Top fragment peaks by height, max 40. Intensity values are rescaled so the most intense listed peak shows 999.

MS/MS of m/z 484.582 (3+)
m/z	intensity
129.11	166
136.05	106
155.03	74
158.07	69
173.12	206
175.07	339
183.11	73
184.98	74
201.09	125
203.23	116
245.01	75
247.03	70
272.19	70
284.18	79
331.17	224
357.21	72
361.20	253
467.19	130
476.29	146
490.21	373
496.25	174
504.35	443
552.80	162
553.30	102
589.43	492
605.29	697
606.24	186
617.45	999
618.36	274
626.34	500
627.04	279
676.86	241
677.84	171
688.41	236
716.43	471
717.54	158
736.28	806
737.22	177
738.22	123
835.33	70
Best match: RVTFLVMDEADR - high
Formula: C62H102N18O20S
Cleavages seen: 8 of 11
Observed mass: 1450.724 Da
Peaks accounted for: 129.11 (a1); 158.07 (y1-NH3); 175.07 (y1); 272.19 (y2-H2O); 357.21 (b3); 361.20 (y3); 476.29 (a4); 490.21 (y4); 504.35 (b4); 589.43 (a5); 605.29 (y5); 606.24 (y5 13C); 617.45 (b5); 618.36 (b5 13C); 716.43 (b6); 717.54 (b6 13C); 736.28 (y6); 737.22 (y6 13C); 835.33 (y7)

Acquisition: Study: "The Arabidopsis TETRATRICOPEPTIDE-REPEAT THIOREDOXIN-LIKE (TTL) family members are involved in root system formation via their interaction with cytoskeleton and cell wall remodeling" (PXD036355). The sample originates from Arabidopsis thaliana. Experimental condition: material: seedlings (2-week-old); extract: anti-GFP immunoprecipitate. enzyme=trypsin. MS instrument: Orbitrap Fusion. MS2 resolution: low (0.5 m/z tolerance).